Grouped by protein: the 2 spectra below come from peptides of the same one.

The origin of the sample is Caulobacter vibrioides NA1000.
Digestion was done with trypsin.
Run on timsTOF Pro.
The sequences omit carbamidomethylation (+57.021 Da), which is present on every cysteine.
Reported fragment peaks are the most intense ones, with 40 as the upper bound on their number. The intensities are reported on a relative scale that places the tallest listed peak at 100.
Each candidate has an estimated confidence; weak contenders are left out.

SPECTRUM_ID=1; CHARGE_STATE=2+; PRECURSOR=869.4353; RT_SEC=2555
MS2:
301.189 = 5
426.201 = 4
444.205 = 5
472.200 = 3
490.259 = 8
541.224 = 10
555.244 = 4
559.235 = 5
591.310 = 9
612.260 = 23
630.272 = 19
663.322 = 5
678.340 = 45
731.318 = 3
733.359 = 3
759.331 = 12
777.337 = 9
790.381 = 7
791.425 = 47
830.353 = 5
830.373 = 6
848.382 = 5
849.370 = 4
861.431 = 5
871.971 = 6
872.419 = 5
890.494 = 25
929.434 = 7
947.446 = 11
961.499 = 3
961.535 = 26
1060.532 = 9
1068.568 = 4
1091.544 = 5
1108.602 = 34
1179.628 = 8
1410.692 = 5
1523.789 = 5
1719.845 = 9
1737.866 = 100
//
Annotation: 490.259 y4+, 591.310 y5+ +T, 678.340 y6+ +S, 791.425 y7+ +I, 890.494 y8+ +V, 961.535 y9+ +A, 1108.602 y10+ +F, 1179.628 y11+ +A, 444.205 b5+, 559.235 b6+ +D, 630.272 b7+ +A, 777.337 b8+ +F, 848.382 b9+ +A, 947.446 b10+ +V, 1060.532 b11+ +I, 426.201 b5-H2O+, 541.224 b6-H2O+, 612.260 b7-H2O+, 759.331 b8-H2O+, 830.373 b9-H2O+, 929.434 b10-H2O+, 1737.866 parent+
Likeliest peptide: GTGLDDAFAVISTQNTK - confident

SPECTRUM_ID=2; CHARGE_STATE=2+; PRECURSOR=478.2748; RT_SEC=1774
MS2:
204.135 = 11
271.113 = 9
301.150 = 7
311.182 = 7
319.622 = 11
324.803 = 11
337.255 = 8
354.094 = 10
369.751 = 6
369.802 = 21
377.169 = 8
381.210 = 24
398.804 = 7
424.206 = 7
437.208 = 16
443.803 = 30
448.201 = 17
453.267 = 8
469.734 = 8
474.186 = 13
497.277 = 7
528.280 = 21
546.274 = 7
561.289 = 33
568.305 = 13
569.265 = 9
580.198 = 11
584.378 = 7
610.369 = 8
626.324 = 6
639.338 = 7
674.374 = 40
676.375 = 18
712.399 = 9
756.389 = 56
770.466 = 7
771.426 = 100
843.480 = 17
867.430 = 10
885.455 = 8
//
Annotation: 204.135 y2+ +GK, 448.201 y4+ +ED, 561.289 y5+ +L, 674.374 y6+ +L, 771.426 y7+ +P, 301.150 y3-H2O+
Likeliest peptide: LAPLLEDGK - confident

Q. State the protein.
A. PDZ domain trypsin-like serine protease (CCNA_03396, A0A0H3CET4).

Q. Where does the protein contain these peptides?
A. LAPLLEDGK (37-45), GTGLDDAFAVISTQNTK (267-283).

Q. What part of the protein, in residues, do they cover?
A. Covered: 26 of 574 residues = 5%.